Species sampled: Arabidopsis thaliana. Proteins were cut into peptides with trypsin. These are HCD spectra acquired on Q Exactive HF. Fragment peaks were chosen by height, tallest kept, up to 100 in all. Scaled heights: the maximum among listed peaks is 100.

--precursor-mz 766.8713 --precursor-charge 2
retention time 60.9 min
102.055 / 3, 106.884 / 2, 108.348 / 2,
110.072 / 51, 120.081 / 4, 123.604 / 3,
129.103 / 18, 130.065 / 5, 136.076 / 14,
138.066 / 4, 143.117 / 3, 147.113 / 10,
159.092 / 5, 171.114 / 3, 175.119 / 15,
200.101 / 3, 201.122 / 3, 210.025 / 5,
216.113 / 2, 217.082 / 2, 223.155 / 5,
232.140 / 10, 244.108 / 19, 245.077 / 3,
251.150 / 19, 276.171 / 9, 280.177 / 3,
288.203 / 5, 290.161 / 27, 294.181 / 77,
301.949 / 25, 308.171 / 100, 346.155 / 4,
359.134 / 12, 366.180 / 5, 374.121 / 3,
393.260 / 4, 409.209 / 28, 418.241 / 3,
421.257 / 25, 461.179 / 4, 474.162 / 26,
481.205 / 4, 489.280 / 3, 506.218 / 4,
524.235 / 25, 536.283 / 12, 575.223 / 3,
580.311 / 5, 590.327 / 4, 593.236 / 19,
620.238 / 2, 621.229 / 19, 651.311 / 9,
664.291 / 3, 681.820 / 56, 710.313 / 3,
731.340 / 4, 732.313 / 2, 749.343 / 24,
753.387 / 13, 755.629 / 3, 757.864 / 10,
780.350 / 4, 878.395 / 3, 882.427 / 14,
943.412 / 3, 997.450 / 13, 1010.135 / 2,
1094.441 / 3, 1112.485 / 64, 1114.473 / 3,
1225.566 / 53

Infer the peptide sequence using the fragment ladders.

Precursor m/z 766.8713, charge 2+, neutral mass 1531.728 Da.

Take water plus a proton (19.018) as the start and read the y series from the C-terminus:
y1 175.119: +156.101 = R
y2 232.140: +57.021 = G
y4 418.241: +186.101 = a gap that could be S + V
y5 489.280: +71.039 = A
y6 590.327: +101.047 = T
y7 753.387: +163.060 = Y
y8 882.427: +129.040 = E
y9 997.450: +115.023 = D
y10 1112.485: +115.035 = D
y11 1225.566: +113.081 = L/I
MH+ minus the last y ion: 307.17 = a stretch of undetermined residues

Reading from the N-terminal end, the b series starts at a proton (1.007):
b2 171.114: +170.107 = a gap that could be A + V, or G + L/I
b3 308.171: +137.057 = H
b4 421.257: +113.086 = L/I
b5 536.283: +115.026 = D
b6 651.311: +115.028 = D
b7 780.350: +129.039 = E
b8 943.412: +163.062 = Y

Reading, N- to C-terminus: (170.107 Da)HLDDEYTA(186.101 Da)GR (unresolved stretches are given as masses). L is written for L/I.

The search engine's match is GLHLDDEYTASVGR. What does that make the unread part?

The gap of 170.107 is GL, calculated 170.106.
The gap of 186.101 is SV, calculated 186.100.
The peptide's calculated mass is 1531.727 Da.

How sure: firm, 99%
What each peak is: b3 at 308.17 | y10 at 1112.49 | y12^2 at 681.82 | y11 at 1225.57 | imm H at 110.07 | b3-H2O at 290.16 | b4 at 421.26 | internal LH at 251.15 | y1 at 175.12 | y8 at 882.43 | imm Y at 136.08 | y7 at 753.39 | y9 at 997.45 | b5 at 536.28 | precursor-H2O^2 at 757.86 | y2 at 232.14 | b6 at 651.31 | internal LH-CO at 223.16 | y6 at 590.33 | a4 at 393.26 | b7 at 780.35 | internal HLDD at 481.21 | internal DE at 245.08 | a2 at 143.12 | a3 at 280.18 | y5 at 489.28 | b8 at 943.41 | y4 at 418.24 | b2 at 171.11 | imm E at 102.06 | internal DE-CO at 217.08